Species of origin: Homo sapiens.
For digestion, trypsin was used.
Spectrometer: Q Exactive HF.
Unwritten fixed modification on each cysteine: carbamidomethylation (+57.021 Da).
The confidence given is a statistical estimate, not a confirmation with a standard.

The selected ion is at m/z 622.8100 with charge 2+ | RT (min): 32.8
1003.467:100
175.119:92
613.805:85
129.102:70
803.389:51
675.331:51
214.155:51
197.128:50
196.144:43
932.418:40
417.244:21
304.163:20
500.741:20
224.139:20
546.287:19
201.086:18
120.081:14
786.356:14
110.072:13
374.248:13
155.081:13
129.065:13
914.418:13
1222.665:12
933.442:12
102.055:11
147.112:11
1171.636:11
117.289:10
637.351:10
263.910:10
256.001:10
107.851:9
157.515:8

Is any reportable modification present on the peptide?
No reportable modification.

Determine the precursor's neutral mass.
A neutral mass of 1243.605 Da follows from (m/z − 1.00728) × 2.

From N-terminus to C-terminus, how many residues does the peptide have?
Number of residues: 10.

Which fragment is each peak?
- y1 +R, 175.119
- y2 +E, 304.163
- y3 +L, 417.244
- y4 +E, 546.287
- y5 +E, 675.331
- y6 +Q, 803.389
- y8 +AE, 1003.467
- y6-17, 786.356
- y7-18, 914.418
- b2-18, 224.139
- a2, 214.155
- precursor-18(2+), 613.805
- internal AE, 201.086
- imm. E, 102.055

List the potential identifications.
QLAEQEELER (99%)

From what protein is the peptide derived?
Switch-associated protein 70 (SWAP70, Q9UH65), residues 330 to 339.

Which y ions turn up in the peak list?
y1, y2, y3, y4, y5, y6 and y8.

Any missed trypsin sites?
None were missed.

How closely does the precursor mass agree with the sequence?
Since the calculated m/z is 622.8095, the error works out to +0.8 ppm.